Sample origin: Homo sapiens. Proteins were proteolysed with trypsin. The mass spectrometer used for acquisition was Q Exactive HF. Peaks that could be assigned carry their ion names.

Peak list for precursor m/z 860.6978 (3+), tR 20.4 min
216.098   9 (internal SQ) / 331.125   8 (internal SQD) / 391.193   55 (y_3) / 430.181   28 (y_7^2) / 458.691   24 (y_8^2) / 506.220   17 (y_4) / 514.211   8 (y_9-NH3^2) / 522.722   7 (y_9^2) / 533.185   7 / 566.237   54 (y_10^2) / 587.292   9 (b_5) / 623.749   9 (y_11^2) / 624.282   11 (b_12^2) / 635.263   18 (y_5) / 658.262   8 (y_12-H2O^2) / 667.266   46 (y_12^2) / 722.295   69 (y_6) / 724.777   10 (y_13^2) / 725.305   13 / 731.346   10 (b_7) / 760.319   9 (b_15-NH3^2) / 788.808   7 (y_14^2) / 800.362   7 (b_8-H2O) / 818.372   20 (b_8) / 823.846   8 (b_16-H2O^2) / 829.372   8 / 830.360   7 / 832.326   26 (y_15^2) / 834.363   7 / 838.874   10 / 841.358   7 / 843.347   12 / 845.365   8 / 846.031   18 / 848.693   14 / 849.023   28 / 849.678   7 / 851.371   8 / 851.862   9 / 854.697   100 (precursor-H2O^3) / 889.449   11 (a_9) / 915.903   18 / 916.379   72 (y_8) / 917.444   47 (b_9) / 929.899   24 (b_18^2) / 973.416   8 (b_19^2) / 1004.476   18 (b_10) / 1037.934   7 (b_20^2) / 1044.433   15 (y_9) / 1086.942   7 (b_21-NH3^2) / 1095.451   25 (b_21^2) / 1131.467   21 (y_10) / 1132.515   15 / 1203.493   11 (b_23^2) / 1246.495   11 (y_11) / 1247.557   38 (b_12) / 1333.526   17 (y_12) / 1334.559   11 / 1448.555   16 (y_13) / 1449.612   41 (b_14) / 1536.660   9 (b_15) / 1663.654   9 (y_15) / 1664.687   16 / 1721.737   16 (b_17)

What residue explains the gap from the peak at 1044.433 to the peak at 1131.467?
Between the peaks lies a gap of 87.034, matching serine (S), for which the residue mass is 87.032.

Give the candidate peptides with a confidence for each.
1. TSRNQGSSVSQDSDSQGHSEDSER: 99%

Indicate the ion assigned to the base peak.
Identity of m/z 854.697: precursor-H2O^3 - the whole peptide after loss of water.

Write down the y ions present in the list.
y3, y4, y5, y6, y7, y8, y9, y10, y11, y12, y13, y14 and y15.

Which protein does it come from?
Filaggrin (FLG, P20930), residues 613 to 636.

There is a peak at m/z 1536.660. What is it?
At m/z 1536.660: b_15, corresponding to the first 15 residues (TSRNQGSSVSQDSDS), charge 1+.